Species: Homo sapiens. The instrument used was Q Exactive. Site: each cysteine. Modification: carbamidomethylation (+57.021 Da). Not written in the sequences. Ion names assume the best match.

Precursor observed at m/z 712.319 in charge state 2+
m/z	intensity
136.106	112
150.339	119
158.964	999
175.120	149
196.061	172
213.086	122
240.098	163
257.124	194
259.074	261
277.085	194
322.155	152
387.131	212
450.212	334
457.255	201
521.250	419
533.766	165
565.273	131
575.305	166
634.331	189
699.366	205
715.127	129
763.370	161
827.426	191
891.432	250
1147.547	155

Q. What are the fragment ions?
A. 175.120 = y1, 322.155 = y2, 450.212 = y3, 521.250 = y4, 634.331 = y5, 763.370 = y6, 891.432 = y7, 1147.547 = y9, 277.085 = b2, 457.255 = y4-64, 827.426 = y7-64, 565.273 = y9-18^2, 213.086 = b2-64, 259.074 = b2-18, 387.131 = b3-18, 257.124 = QQ internal

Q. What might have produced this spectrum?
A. EM[Oxidation]QQQELAQM[Oxidation]R [99%]

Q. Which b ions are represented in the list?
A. b2.

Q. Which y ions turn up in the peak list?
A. y1, y2, y3, y4, y5, y6, y7 and y9.

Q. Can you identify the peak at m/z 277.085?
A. m/z 277.085 is b2: the first 2 residues (EM), charge 1+.